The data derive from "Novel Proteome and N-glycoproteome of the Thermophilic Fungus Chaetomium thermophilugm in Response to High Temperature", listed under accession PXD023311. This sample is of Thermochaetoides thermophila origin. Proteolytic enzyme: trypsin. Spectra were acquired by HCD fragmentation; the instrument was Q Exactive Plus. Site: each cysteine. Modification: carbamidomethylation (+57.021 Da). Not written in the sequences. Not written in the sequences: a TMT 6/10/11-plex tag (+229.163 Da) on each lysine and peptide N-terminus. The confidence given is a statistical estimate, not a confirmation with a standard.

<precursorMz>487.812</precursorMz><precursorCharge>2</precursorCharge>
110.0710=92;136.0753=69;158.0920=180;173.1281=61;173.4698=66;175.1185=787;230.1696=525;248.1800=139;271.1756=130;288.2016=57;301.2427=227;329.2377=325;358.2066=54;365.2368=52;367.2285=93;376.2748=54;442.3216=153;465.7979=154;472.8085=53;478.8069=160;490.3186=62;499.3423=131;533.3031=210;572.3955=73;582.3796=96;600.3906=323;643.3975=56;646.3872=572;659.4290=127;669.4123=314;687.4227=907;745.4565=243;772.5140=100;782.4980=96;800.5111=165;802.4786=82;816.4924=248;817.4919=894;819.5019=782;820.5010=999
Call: VLGTSIR (0.99)
Modifications: only the fixed ones | Elemental formula: C40[13C]4H80N11[15N]O12 | Source protein: Carbamoyl phosphate synthase arginine-specific large chain, mitochondrial (CTHT_0009410, G0S0B3) | Location: 199-205
Peak identities: b(5) 687.4227, y(1) 175.1185, y(6) 646.3872, whole tag 230.1696, b(1) 329.2377, b(4) 600.3906, b(5)-H2O 669.4123, a(1) 301.2427, y(5) 533.3031, y(1)-NH3 158.0920, b(6) 800.5111, precursor-H2O++ 478.8069, b(2) 442.3216, b(3) 499.3423, y(2)-NH3 271.1756, a(5) 659.4290, a(6) 772.5140, b(6)-H2O 782.4980, b(4)-H2O 582.3796, a(4) 572.3955, y(2) 288.2016, y(3)-NH3 358.2066